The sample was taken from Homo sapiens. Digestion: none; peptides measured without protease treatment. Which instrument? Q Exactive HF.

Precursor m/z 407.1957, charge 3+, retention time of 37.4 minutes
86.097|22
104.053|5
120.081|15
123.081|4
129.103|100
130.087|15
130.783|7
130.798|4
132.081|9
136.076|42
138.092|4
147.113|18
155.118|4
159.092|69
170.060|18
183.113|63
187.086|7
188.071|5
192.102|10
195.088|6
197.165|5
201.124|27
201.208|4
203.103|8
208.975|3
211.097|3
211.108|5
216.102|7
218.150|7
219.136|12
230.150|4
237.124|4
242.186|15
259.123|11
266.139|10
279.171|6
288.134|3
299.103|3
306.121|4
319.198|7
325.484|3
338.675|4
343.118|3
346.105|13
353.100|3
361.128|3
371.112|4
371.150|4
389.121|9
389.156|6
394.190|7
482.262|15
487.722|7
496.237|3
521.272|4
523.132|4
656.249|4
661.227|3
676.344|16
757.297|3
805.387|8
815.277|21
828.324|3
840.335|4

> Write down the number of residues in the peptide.
10 residues long.

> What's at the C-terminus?
Lysine (K).

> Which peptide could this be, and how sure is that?
EVWEGHYTAK (99%)

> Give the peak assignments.
y1-H2O: 129.103
y1-NH3: 130.087
Y immonium: 136.076
y1: 147.113
W immonium: 159.092
a2: 201.124
b2-H2O: 211.108
y2: 218.150
y3: 319.198
y6²⁺: 338.675
y7-H2O²⁺: 394.190
y4: 482.262
y8-NH3²⁺: 487.722
y8²⁺: 496.237
y6: 676.344
y7: 805.387

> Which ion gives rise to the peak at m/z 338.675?
Identity of m/z 338.675: y6²⁺ - the last 6 residues (GHYTAK), charge 2+.